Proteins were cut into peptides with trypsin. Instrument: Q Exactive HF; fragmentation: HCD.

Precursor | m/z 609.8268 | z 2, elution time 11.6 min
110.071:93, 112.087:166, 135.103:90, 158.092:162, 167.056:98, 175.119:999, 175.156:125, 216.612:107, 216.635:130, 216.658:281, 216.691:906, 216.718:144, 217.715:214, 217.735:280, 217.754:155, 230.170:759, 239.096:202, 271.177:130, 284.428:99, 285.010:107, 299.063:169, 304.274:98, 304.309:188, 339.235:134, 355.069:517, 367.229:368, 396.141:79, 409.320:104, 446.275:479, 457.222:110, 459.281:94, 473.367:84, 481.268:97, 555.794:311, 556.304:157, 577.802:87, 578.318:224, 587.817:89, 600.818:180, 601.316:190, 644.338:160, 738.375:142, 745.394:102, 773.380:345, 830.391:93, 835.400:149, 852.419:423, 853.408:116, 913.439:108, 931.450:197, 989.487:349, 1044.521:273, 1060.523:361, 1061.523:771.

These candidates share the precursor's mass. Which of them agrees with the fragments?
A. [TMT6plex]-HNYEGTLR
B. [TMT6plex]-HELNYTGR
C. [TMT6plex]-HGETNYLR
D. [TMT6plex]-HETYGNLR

A fits best. Matching b and y ions: 11 for A, 4 for B, 5 for C and 5 for D.

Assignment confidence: very high, 99%
Identified fragments:
- y1, 175.119
- y4, 446.275
- y6, 738.375
- y7, 852.419
- b1, 367.229
- b2, 481.268
- b3, 644.338
- b4, 773.380
- b5, 830.391
- b6, 931.450
- b7, 1044.521
- y1-NH3, 158.092
- y2-NH3, 271.177
- y7-NH3, 835.400
- b6-H2O, 913.439
- b6-H2O++, 457.222
- a1, 339.235
- precursor-H2O++, 600.818
- precursor-NH3++, 601.316
- immonium H, 110.071
- immonium R-NH3, 112.087
- cleaved tag, 230.170